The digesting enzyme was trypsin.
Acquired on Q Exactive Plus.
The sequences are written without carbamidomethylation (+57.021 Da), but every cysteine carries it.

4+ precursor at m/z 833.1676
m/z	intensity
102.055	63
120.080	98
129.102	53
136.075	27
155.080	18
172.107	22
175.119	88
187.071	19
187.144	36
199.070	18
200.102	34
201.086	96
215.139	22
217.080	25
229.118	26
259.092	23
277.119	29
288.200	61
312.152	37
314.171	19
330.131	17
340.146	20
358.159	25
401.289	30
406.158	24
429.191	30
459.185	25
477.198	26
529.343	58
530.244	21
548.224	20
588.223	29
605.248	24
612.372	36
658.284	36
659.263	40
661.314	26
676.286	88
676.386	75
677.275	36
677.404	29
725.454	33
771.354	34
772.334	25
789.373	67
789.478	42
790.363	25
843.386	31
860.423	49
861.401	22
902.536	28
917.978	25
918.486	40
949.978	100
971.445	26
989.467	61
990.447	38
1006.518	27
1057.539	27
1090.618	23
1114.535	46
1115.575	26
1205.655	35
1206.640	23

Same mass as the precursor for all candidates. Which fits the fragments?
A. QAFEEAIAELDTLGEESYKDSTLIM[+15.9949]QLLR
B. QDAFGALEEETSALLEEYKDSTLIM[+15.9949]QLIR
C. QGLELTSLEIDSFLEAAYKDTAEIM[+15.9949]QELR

Choice A (QAFEEAIAELDTLGEESYKDSTLIM[+15.9949]QLLR). Count the b and y ions that match: 17 for A, 9 for B and 2 for C.

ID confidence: 0.99
Ion assignments: immonium E 102.06; immonium F 120.08; immonium Y 136.08; a2 172.11; y1 175.12; GE internal 187.07; TL-CO internal 187.14; DT-H2O internal 199.07; b2 200.10; EA internal 201.09; TL internal 215.14; DT internal 217.08; LD internal 229.12; EE internal 259.09; FE internal 277.12; y2 288.20; EAI internal 314.17; EEA internal 330.13; ELD internal 358.16; y3 401.29; FEE internal 406.16; b4-NH3 459.19; AFEE internal 477.20; y4 529.34; b5-NH3 588.22; b5 605.25; b6-H2O 658.28; b6-NH3 659.26; b6 676.29; y5 676.39; b7-H2O 771.35; b7 789.37; y6 789.48; b8-NH3 843.39; b8 860.42; y7 902.54; y16-CH4SO++ 917.98; y16-CH4SO++ isotope 918.49; y16++ 949.98; b9-H2O 971.45; b9 989.47; y17++ 1006.52; y9 1090.62; y10 1205.66